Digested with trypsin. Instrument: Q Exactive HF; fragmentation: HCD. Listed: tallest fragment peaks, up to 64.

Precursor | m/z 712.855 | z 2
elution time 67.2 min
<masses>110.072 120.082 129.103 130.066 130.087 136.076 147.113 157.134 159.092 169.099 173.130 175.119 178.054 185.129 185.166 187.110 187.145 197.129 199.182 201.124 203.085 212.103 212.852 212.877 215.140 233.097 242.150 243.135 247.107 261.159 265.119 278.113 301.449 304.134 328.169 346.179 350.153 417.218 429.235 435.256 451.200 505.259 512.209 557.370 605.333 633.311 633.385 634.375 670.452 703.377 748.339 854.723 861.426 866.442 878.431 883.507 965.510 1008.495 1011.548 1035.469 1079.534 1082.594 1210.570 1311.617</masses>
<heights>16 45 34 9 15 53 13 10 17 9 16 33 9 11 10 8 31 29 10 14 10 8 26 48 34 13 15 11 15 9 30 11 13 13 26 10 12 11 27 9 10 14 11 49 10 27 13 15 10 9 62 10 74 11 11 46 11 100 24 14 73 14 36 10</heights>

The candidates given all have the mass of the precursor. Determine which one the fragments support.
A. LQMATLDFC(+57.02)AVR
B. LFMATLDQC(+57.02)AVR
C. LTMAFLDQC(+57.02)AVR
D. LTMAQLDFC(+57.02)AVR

The answer is C. Matched b and y ions by option: 4 for A, 7 for B, 12 for C and 9 for D.

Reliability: confident, 99%
Fragment assignments:
120.082  immonium F
175.119  y1
187.145  a2
197.129  b2-H2O
203.085  int. MA
215.140  b2
233.097  int. TM
261.159  int. FL
304.134  int. TMA
328.169  b3-H2O
346.179  b3
350.153  int. MAF
417.218  b4
451.200  int. TMAF
505.259  y4
633.311  y5
748.339  y6
861.426  y7
1008.495  y8
1079.534  y9
1210.570  y10
1311.617  y11